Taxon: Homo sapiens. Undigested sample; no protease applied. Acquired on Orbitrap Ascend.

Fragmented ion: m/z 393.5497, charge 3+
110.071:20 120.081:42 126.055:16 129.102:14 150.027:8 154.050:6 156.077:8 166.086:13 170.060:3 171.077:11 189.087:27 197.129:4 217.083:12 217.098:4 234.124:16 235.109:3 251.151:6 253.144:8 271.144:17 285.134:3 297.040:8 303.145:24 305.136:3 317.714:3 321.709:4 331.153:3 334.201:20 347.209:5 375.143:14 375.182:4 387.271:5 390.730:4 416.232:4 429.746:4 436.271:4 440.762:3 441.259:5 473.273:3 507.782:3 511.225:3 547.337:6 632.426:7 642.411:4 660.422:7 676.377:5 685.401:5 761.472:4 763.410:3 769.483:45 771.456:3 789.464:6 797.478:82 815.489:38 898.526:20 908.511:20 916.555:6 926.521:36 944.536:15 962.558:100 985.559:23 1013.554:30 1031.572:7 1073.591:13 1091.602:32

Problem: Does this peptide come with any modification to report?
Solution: No modifications to list.

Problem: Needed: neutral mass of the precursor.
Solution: It comes to 1177.627 Da, via (m/z − 1.00728) × 3.

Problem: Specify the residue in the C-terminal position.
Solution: Phenylalanine (F).

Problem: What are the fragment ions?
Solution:
166.086 y1 +F
303.145 y2 +H
416.232 y3 +I
962.558 y7
1091.602 y8 +E
217.083 b2 +SE
763.410 b6
1013.554 b8 +IH
285.134 y2-H2O
473.273 y7-NH3^2+
1073.591 y8-H2O
429.746 b7-H2O^2+
189.087 a2
985.559 a8
547.337 internal-YRVK
110.071 imm(H)
120.081 imm(F)

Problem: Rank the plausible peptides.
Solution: SEYRVKIHF (confident, 99%)

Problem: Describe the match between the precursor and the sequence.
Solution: The calculated m/z comes out at 393.5487, for an error of +2.4 ppm.

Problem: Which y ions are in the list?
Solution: y1, y2, y3, y7 and y8.

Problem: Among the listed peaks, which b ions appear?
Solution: b2, b6 and b8.

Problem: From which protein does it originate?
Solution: Rho GDP-dissociation inhibitor 2 (ARHGDIB, P52566), residues 105 to 113.